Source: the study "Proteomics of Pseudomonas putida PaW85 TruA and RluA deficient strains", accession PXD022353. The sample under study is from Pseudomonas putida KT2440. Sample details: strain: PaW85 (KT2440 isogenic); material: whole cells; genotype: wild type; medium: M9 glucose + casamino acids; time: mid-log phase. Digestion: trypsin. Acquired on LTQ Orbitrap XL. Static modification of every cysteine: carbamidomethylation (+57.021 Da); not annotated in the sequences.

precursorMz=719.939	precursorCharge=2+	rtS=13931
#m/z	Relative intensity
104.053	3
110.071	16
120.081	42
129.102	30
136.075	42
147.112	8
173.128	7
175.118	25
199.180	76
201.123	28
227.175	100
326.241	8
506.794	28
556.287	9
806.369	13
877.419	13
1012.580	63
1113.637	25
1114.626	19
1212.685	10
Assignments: 147.112 y1 +K; 1012.580 y8; 506.794 y8++; 1113.637 y9 +T; 1212.685 y10 +V; 227.175 b2 +LL; 326.241 b3 +V; 129.102 y1-H2O; 199.180 a2; 173.128 internal-VT-CO; 201.123 internal-VT
Putative IDs:
* LLVTPLDWQLLK (confidence 90%)
Mods: none | Formula: C70H115N15O17 | Theoretical neutral mass: 1437.8595 Da | Intensity explained: 68% | Bond coverage: 4 of 11 | Protein match: Universal stress protein family (PP_3156, Q88I45) | Organism: Pseudomonas putida | Order not fixed by the main ion series: P5-L11